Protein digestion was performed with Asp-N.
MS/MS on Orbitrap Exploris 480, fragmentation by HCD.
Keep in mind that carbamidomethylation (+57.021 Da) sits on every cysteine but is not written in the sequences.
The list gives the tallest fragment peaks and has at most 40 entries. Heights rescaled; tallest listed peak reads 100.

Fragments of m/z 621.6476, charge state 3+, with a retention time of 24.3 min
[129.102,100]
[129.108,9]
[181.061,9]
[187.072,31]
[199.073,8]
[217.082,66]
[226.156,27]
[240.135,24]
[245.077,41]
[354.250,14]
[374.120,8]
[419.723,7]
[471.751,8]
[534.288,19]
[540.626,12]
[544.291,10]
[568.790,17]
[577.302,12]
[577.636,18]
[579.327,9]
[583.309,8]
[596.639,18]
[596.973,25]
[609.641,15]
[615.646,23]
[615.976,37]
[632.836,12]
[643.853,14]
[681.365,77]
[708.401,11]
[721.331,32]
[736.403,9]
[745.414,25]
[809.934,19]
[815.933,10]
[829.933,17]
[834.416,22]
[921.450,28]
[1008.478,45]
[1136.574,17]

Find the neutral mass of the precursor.
1861.921 Da; that is (m/z − 1.00728) times 3.

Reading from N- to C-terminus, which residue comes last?
Residue: glycine (G).

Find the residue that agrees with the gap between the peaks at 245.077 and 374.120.
The spacing comes out at 129.043. That corresponds to glutamate (E), residue mass 129.043.

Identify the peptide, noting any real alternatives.
1) DEEKPKKSSLCRTVEG (0.99)

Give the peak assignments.
y12^2 681.365 | a2 217.082 | y9 1008.478 | b2 245.077 | precursor-NH3^3 615.976 | y6 721.331 | y2-H2O 187.072 | y8 921.450 | KP internal 226.156 | y13^2 745.414 | precursor-H2O^3 615.646 | y7 834.416 | y14^2 809.934 | y10 1136.574 | y10^2 568.790 | b14^2 829.933 | KPK internal 354.250 | y11^2 632.836 | y13-H2O^2 736.403 | b8^2 471.751 | y15^3 583.309 | b3 374.120 | b7-NH3^2 419.723